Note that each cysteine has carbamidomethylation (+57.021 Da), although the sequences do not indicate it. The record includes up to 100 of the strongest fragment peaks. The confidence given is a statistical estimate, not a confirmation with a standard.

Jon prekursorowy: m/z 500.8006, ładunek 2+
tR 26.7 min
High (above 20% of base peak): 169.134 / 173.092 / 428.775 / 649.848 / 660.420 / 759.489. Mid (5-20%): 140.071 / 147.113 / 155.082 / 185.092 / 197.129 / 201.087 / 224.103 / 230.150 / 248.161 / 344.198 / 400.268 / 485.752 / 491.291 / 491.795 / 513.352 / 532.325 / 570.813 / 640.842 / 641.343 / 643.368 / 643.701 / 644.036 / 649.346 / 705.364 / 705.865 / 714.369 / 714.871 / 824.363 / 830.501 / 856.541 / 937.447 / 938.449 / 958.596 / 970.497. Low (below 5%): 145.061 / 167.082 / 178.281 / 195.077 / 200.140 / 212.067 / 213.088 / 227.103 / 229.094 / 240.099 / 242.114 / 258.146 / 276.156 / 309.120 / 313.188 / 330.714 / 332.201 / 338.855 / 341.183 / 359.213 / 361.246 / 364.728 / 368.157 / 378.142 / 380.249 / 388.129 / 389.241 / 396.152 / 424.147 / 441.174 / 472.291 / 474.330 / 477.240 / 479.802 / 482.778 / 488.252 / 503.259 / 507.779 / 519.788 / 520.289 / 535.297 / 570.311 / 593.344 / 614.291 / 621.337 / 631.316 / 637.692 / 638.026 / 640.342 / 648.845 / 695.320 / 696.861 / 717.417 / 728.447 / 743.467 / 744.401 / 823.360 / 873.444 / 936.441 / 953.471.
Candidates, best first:
* GSPVFLPRK, probability 99%
Modified residues: none
Elemental formula: C47H77N13O11
Calculated mass: 999.5866 Da
Share of listed intensity explained: 39%
Observed mass: 999.587 Da
Assigned peaks:
mz,ion
145.06,b2
147.11,y1
224.10,b3-18
242.11,b3
313.19,a4
330.71,y5(2+)
341.18,b4
344.20,int(PVF)
380.25,y6(2+)
400.27,y3
428.78,y7(2+)
472.29,y8(2+)
488.25,b5
491.80,prec-18(2+)
513.35,y4
660.42,y5
759.49,y6
856.54,y7
Probably co-isolated: ETNNIPNHRVLIKPEIQNNQK/5 at m/z 500.67, with y4 503.26, y5 631.32, y6 744.40, y7 873.44, y8 970.50

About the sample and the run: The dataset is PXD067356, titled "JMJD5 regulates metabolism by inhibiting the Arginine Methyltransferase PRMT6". Organisms in this study: Homo sapiens and Mus musculus. Sample details: genotype: JMJD5 wild type. The digestion used trypsin. Fragmentation was carried out by HCD, with Orbitrap Fusion Lumos as the instrument.